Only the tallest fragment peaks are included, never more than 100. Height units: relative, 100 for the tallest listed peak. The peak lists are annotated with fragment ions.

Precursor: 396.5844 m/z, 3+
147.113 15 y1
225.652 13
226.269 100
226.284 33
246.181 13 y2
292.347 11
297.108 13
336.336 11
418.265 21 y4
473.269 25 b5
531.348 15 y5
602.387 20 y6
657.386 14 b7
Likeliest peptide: KTATALALTAVK
Posterior probability: 99%
Modified residues: none
Chemical formula: C53H98N14O16
Precursor error: +2.4 ppm
Explained intensity: 40%
Bond coverage: 6 of 11
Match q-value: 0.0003
Species: Chlamydomonas reinhardtii
Residues the ladder does not order: K1-A5, T9-A10

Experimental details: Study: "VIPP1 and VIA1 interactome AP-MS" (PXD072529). The study covers Synechocystis sp. PCC 6803 and Chlamydomonas reinhardtii. The sample: extract: co-immunoprecipitation eluate, in-gel trypsin digest. The proteins underwent trypsin digestion. Frag. method: HCD.